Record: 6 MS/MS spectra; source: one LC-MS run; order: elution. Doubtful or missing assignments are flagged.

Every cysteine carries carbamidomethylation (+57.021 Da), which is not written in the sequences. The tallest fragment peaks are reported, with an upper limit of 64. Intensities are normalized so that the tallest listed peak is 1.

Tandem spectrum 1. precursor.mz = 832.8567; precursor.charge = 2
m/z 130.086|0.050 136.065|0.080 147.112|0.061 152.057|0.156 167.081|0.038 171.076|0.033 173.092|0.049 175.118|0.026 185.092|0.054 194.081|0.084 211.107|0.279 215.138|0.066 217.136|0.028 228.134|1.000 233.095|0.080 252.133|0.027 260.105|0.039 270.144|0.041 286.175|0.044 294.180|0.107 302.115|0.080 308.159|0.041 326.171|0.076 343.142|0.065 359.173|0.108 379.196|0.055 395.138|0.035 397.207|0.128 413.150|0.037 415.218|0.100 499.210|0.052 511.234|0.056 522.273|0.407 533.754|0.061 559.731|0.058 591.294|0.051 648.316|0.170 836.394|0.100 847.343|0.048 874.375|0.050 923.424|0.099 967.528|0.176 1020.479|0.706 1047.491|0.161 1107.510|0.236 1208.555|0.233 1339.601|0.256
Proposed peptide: VQMTSPSSTGS[Phospho]PMFK
Est. probability: 99%
Ions assigned:
  147.11 y1
  294.18 y2
  522.27 y4
  847.34 y7
  559.73 y10^2
  228.13 b2
  359.17 b3
  130.09 y1-NH3
  591.29 y5-H3PO4
  648.32 y6-H3PO4
  836.39 y8-H3PO4
  923.42 y9-H3PO4
  1020.48 y10-H3PO4
  1107.51 y11-H3PO4
  1208.56 y12-H3PO4
  1339.60 y13-H3PO4
  211.11 b2-NH3
  167.08 int. SP-H2O
  185.09 int. SP
  233.10 int. MT
  260.11 int. QM

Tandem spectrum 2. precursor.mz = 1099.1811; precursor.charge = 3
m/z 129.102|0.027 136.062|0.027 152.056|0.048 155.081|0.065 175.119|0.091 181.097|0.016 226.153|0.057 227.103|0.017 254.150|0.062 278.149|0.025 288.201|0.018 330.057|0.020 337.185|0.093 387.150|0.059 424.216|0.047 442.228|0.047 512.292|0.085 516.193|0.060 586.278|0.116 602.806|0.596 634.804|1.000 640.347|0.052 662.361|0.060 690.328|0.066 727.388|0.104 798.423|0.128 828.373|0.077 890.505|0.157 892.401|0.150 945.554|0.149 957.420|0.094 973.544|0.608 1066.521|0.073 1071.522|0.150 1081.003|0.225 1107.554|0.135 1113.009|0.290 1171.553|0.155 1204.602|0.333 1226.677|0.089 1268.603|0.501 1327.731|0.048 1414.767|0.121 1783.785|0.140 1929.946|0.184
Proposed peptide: T[Phospho]PPRDLPTIPGVTSPSSDEPPM[Oxidation]EASQSHLR
Est. probability: 98%
Ions assigned:
  175.12 y1
  288.20 y2
  512.29 y4
  640.35 y5
  727.39 y6
  798.42 y7
  1171.55 y10
  586.28 y10^2
  1268.60 y11
  634.80 y11^2
  1783.79 y16
  892.40 y16^2
  1113.01 y21^2
  1071.52 b9
  1107.55 y10-CH4SO
  1204.60 y11-CH4SO
  602.81 y11-CH4SO^2
  690.33 y12-H2O^2
  1081.00 y21-CH4SO^2
  181.10 b2-H3PO4
  278.15 b3-H3PO4
  662.36 b6-H3PO4
  973.54 b9-H3PO4
  1226.68 b12-H3PO4
  1327.73 b13-H3PO4
  1414.77 b14-H3PO4
  1929.95 b19-H3PO4
  1066.52 p-H3PO4^3
  155.08 int. PG
  227.10 int. EP
  254.15 int. PGV
  387.15 int. PSSD
  442.23 int. PGVTS
  516.19 int. PSSDE

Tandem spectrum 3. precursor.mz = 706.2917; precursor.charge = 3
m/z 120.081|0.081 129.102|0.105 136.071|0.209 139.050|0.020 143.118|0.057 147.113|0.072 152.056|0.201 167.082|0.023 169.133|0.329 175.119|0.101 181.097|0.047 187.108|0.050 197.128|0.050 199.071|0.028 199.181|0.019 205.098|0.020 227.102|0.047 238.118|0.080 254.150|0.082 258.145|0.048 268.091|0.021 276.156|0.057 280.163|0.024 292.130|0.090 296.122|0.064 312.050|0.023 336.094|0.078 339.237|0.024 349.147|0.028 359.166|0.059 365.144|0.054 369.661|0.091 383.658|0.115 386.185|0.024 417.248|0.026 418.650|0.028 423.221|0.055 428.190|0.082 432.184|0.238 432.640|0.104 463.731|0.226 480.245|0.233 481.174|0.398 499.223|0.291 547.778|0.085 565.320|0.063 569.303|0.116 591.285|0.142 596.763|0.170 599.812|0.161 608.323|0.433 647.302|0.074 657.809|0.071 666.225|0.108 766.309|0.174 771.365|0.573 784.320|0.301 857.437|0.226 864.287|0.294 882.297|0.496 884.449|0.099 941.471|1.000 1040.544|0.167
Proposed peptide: RSDS[Phospho]AS[Phospho]SEPVGIYQGFEK
Est. probability: 55%
Could also be: RSDS[Phospho]ASS[Phospho]EPVGIYQGFEK (confidence 35%)
The site of the modification is ambiguous.
Ions assigned (first sequence):
  147.11 y1
  276.16 y2
  423.22 y3
  480.25 y4
  771.37 y6
  386.19 y6^2
  884.45 y7
  941.47 y8
  1040.54 y9
  569.30 y10^2
  359.17 b3
  129.10 y1-H2O
  258.15 y2-H2O
  428.19 b4-H3PO4
  499.22 b5-H3PO4
  666.23 b6-H3PO4
  882.30 b8-H3PO4
  169.13 int. PV-CO
  197.13 int. PV
  205.10 int. GF
  227.10 int. EP
  254.15 int. PVG
  292.13 int. YQ
  349.15 int. YQG
  120.08 F immonium

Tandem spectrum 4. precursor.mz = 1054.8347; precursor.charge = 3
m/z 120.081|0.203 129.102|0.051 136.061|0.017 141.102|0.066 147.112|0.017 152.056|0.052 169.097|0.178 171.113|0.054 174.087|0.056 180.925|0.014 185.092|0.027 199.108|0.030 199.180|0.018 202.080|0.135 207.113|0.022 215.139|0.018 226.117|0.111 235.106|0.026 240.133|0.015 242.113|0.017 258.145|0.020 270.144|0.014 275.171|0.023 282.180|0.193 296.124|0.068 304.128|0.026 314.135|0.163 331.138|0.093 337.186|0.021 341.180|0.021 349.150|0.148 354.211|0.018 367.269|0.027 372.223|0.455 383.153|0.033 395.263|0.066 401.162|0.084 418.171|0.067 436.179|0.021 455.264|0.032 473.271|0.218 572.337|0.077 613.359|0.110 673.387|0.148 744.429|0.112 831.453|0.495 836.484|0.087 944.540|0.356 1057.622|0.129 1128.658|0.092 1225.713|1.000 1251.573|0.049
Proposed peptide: NSFSFSDEKLNS[Phospho]PTDSTPALLSATVTPQK
Est. probability: 60%
Could also be: NSFSFS[Phospho]DEKLNSPTDSTPALLSATVTPQK (confidence 25%); NSFSFSDEKLNSPTDS[Phospho]TPALLSATVTPQK (confidence 5%); NSFSFSDEKLNSPTDST[Phospho]PALLSATVTPQK (confidence 5%)
The site of the modification is ambiguous.
Ions assigned (first sequence):
  147.11 y1
  275.17 y2
  372.22 y3
  473.27 y4
  572.34 y5
  673.39 y6
  744.43 y7
  831.45 y8
  944.54 y9
  1057.62 y10
  1128.66 y11
  1225.71 y12
  613.36 y12^2
  202.08 b2
  349.15 b3
  436.18 b4
  129.10 y1-H2O
  258.15 y2-NH3
  354.21 y3-H2O
  455.26 y4-H2O
  331.14 b3-H2O
  418.17 b4-H2O
  174.09 a2
  141.10 int. PA-CO
  169.10 int. PA
  171.11 int. PT-CO
  199.11 int. PT
  207.11 int. SF-CO
  226.12 int. PQ
  235.11 int. SF
  270.14 int. TPA
  282.18 int. PAL
  296.12 int. PTD-H2O
  314.14 int. PTD
  395.26 int. PALL
  401.16 int. PTDS
  120.08 F immonium

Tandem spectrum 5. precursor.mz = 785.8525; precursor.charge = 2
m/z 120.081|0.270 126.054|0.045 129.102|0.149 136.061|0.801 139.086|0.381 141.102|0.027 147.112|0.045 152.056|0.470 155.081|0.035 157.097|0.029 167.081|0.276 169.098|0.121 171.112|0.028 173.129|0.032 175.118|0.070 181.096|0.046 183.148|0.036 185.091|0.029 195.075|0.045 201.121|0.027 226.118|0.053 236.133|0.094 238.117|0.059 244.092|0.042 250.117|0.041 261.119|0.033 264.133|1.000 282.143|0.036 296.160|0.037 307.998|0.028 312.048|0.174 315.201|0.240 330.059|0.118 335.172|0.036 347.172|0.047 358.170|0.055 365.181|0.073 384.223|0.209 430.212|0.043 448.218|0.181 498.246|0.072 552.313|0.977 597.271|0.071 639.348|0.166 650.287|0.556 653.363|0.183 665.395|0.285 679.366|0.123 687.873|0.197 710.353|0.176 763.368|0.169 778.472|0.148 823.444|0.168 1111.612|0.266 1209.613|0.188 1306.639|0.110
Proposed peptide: S[Phospho]PPTTMLLPAS[Phospho]PAK
Est. probability: 99%
Ions assigned:
  147.11 y1
  315.20 y3
  650.29 y6
  763.37 y7
  1306.64 y12
  129.10 y1-H2O
  201.12 y2-NH3
  384.22 y4-H3PO4
  552.31 y6-H3PO4
  665.40 y7-H3PO4
  778.47 y8-H3PO4
  1111.61 y11-H3PO4
  653.36 y13-H3PO4^2
  167.08 b2-H3PO4
  264.13 b3-H3PO4
  365.18 b4-H3PO4
  597.27 b6-H3PO4
  710.35 b7-H3PO4
  141.10 int. PA-CO
  169.10 int. PA
  296.16 int. PPT

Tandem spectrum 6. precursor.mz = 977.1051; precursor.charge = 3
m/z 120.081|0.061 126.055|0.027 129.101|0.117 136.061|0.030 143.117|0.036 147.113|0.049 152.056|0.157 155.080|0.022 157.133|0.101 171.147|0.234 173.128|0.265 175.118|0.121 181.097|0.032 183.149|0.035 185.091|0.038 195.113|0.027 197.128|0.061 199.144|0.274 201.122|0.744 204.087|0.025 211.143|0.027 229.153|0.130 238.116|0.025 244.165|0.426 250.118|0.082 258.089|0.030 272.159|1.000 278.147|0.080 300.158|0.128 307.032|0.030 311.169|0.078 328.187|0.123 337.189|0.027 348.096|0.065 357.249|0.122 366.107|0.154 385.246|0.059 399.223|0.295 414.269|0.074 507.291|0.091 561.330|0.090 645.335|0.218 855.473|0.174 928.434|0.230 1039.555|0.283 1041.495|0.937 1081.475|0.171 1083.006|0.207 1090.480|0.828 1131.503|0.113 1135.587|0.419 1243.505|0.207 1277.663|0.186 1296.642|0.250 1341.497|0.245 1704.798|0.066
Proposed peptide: SLAIPST[Phospho]PPNS[Phospho]PSHSPCPSPLPFEPR
Est. probability: 35%
Could also be: SLAIPS[Phospho]TPPNS[Phospho]PSHSPCPSPLPFEPR (confidence 30%); SLAIPST[Phospho]PPNSPSHS[Phospho]PCPSPLPFEPR (confidence 10%); SLAIPS[Phospho]TPPNSPSHS[Phospho]PCPSPLPFEPR (confidence 10%); another sequence or form (confidence 15%)
The site of the modification is ambiguous.
Ions assigned (first sequence):
  175.12 y1
  645.34 y5
  855.47 y7
  1039.56 y9
  1296.64 y11
  1704.80 y15
  1090.48 y19^2
  201.12 b2
  272.16 b3
  385.25 b4
  1041.50 y19-H3PO4^2
  1081.48 y19-H2O^2
  173.13 a2
  244.17 a3
  357.25 a4
  183.15 int. IP-CO
  185.09 int. PS
  195.11 int. PP
  211.14 int. IP
  258.09 int. PC
  348.10 int. PST[Phospho]-H2O
  366.11 int. PST[Phospho]
  120.08 F immonium

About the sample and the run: In terms of species, the sample is from Homo sapiens. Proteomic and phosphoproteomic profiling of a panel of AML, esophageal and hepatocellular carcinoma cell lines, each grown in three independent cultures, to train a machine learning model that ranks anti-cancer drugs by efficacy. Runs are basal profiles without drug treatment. Conditions of this sample: material: cancer cell line. The sample was digested using trypsin. Which instrument? Q Exactive Plus.